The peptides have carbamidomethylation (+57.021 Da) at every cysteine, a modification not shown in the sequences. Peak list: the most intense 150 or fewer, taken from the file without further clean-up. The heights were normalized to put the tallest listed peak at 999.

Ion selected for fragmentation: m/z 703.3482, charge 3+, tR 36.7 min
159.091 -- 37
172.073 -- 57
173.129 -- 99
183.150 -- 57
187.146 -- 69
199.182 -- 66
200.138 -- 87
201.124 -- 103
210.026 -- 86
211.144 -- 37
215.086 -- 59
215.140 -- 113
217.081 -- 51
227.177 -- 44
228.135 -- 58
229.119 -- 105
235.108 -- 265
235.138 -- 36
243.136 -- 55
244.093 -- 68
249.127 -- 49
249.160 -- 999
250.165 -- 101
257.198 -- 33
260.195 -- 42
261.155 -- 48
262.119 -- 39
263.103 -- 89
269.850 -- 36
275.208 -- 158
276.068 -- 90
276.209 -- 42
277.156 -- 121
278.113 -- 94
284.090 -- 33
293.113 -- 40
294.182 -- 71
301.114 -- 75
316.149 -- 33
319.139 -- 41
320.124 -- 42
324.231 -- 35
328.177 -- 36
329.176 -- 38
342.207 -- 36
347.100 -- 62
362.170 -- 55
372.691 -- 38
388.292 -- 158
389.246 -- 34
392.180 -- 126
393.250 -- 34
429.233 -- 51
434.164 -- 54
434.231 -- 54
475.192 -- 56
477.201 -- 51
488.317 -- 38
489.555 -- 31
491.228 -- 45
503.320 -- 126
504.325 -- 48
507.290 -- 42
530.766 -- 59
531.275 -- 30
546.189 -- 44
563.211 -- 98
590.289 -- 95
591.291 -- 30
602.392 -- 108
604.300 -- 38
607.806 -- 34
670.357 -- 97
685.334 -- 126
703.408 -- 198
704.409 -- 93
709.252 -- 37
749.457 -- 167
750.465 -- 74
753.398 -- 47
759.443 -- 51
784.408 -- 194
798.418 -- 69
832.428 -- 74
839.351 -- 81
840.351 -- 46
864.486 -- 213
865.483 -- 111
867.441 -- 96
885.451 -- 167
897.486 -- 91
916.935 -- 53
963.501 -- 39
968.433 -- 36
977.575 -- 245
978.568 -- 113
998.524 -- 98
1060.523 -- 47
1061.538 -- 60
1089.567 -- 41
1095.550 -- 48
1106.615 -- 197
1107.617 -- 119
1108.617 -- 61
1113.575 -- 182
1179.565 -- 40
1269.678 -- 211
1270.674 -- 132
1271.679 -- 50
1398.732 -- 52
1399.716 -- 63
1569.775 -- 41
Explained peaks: y2 +KK = 275.208; y3 +I = 388.292; y4 +D = 503.320; y5 +V = 602.392; y6 +F = 749.457; y7 +D = 864.486; y8 +L = 977.575; y9 +E = 1106.615; y10 +Y = 1269.678; y11 +E = 1398.732; y13 +GN = 1569.775; b2 +YI = 277.156; b3 +D = 392.180; b7 = 839.351; y2-H2O = 257.198; a2 = 249.160; internal-GNE = 301.114; internal-FGN = 319.139; internal-DFG = 320.124; internal-DFV = 362.170; internal-DFVD = 477.201; a2 13C = 250.165; y2 13C = 276.209; y4 13C = 504.325; y6 13C = 750.465; b7 13C = 840.351; y7 13C = 865.483; y9 13C = 1107.617; y9 13C2 = 1108.617; y10 13C = 1270.674; y10 13C2 = 1271.679
ID: YIDFGNEYELDFVDIKK
Match confidence: high
Molecular formula: C99H142N20O31; Precursor mass error: +3.7 ppm; Explained intensity: 43%; Observed mass: 2107.023 Da; Residues the ladder does not order: Y1-I2, G5-N6

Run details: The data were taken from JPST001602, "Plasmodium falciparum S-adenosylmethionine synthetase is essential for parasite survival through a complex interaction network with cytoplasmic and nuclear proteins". The sample: organism: Plasmodium falciparum; strain: NF54; extract: streptavidin pull-down of biotinylated proteins; method: nanoLC-MS/MS Orbitrap Exploris 480 DDA positive mode. The enzyme used for digestion was trypsin. Fragmentation = HCD.